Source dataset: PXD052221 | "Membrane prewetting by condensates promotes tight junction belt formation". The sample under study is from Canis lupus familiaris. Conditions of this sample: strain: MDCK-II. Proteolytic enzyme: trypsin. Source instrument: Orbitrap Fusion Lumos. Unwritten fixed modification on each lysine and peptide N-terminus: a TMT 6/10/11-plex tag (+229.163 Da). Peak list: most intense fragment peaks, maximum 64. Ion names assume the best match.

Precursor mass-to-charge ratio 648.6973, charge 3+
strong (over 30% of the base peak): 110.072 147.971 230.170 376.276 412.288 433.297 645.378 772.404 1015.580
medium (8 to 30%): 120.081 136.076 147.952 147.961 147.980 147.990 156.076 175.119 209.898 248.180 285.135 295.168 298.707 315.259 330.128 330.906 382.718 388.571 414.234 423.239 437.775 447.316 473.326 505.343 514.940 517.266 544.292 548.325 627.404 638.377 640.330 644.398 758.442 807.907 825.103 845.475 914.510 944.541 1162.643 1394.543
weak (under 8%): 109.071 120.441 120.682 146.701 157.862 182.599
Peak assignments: H immonium = 110.072 | F immonium = 120.081 | whole tag = 230.170 | y_1 = 376.276 | y_5-18^2+ = 382.718 | internal-INSV = 414.234 | y_2 = 433.297 | y_3 = 548.325 | b_4 = 644.398 | y_4 = 645.378 | b_5 = 758.442 | b_6 = 845.475 | b_7 = 944.541 | b_8 = 1015.580 | b_9 = 1162.643
Top candidate: FGPINSVAFHPDGK
Match confidence: 99%
Elemental formula: C85[13C]8H140N20[15N]2O23; Theoretical neutral mass: 1943.0671 Da; Mass error: +1.5 ppm; Backbone bonds with an ion: 10 of 13; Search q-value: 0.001; From protein: Eukaryotic translation initiation factor 3 subunit I (EIF3I, A0A8P0ND02); Position in protein: 514-527; Species: Canis lupus; Measured neutral mass: 1943.070 Da; Cleavage: one end was not made by the enzyme; Order not fixed by the main ion series: F1-I4